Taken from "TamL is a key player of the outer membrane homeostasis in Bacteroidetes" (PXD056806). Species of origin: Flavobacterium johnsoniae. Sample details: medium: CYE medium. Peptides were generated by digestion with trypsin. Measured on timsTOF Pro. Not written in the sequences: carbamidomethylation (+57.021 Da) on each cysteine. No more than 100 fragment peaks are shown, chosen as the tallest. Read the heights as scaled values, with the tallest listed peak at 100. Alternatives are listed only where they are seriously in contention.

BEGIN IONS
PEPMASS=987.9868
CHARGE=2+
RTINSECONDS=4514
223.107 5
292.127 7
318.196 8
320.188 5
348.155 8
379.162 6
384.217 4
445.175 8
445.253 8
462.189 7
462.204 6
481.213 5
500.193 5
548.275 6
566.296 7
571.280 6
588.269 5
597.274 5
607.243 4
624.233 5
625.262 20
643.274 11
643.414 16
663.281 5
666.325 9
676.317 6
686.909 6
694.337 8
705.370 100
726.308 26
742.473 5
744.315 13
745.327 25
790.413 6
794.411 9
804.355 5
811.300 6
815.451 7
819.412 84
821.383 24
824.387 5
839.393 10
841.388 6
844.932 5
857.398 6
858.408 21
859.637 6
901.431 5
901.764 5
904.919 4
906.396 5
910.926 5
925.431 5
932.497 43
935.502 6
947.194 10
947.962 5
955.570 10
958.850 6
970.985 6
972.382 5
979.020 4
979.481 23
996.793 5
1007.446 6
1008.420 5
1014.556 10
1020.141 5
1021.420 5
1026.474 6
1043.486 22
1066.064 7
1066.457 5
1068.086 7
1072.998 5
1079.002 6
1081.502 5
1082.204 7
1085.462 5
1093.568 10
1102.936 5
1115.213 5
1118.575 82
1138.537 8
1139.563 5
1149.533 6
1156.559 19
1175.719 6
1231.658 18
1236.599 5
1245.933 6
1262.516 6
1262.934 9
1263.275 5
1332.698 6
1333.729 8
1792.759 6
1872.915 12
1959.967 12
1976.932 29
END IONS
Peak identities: y4 = 445.253, y6 +PY = 705.370, y7 +N = 819.412, y8 +L = 932.497, y9 +W = 1118.575, y10 +L = 1231.658, y11 +T = 1332.698, b3 +SYQ = 379.162, b5 +TY = 643.274, b6 +T = 744.315, b7 +L = 857.398, b8 +W = 1043.486, b9 +L = 1156.559, b4-H2O = 462.204, b5-H2O = 625.262, b6-H2O = 726.308, b7-H2O = 839.393, a2 = 223.107, prec-NH3^2+ = 979.481
Candidates:
1. SYQTYTLWLNPYQAAR - 99%
Modified residues: none
Chemical formula: C92H131N23O26
Calculated mass: 1973.9636 Da
Bond coverage: 8 of 15
Protein match: Iron complex outermembrane recepter protein (SAMN05444388_10524, A0A1M5NJI6)
Organism: Flavobacterium johnsoniae
Precursor neutral mass: 1973.959 Da
Stretches of unproven order: S1-Q3, T4-Y5, P11-Y12, Q13-R16